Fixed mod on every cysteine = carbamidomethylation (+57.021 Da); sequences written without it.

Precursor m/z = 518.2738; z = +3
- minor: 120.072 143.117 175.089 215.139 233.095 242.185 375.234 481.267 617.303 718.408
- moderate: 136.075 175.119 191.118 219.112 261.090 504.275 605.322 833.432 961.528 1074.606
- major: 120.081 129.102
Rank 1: FAMELKDLTELSR 99%
Modifications: none | Elemental formula: C68H113N17O22S | Precursor mass error: +1.9 ppm | Intensity explained: 72% | Cleavages seen: 9 of 12 | Organism: Streptococcus mutans
Peaks accounted for:
m/z 120.081: imm(F)
m/z 833.432: y(7)
m/z 191.118: a(2)
m/z 261.090: int(ME)
m/z 961.528: y(8)
m/z 504.275: y(4)
m/z 605.322: y(5)
m/z 1074.606: y(9)
m/z 175.119: y(1)
m/z 219.112: b(2)
m/z 481.267: y(8)²⁺
m/z 375.234: y(3)
m/z 718.408: y(6)
m/z 233.095: int(ME-CO)
m/z 215.139: int(LT)
m/z 242.185: int(LK)

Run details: Biological source: Streptococcus mutans serotype C. Sample conditions: material: cytoplasmic membrane; medium: Terleckyj defined medium; genotype: sfp deletion. The protein sample was treated with trypsin for digestion. The spectra were recorded on Q Exactive HF.